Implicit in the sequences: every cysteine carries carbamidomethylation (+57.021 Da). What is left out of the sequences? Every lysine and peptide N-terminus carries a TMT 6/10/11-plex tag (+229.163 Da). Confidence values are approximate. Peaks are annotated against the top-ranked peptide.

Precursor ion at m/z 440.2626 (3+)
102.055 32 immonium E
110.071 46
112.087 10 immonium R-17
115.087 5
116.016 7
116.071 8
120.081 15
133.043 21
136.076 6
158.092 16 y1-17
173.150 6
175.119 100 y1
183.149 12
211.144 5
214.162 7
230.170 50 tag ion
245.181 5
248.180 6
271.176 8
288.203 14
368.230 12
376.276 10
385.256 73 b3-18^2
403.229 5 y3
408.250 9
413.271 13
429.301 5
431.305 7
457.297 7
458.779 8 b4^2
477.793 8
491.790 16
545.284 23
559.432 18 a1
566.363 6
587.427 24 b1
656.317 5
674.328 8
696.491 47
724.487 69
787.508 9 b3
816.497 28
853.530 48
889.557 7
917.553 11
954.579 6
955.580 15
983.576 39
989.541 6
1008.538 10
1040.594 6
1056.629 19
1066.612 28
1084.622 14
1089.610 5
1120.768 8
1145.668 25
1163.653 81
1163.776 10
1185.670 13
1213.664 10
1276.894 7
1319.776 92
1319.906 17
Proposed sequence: KAEELDR (favoured, 80%)
Precursor neutral mass: 1317.766 Da

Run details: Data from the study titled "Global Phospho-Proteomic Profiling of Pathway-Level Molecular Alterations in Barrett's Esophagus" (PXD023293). Sample source (organism): Homo sapiens. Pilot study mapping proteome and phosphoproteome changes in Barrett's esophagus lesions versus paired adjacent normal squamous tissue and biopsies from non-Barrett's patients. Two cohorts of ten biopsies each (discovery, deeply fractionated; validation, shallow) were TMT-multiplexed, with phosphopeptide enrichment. Sample conditions: material: esophageal biopsy; multiplexed: Barrett's esophagus, paired adjacent normal and non-Barrett's control biopsies. Proteolysis: trypsin. The mass spectrometer used for acquisition was Q Exactive HF-X. Fragments with a clear isotope pattern were recalculated as singly charged ions.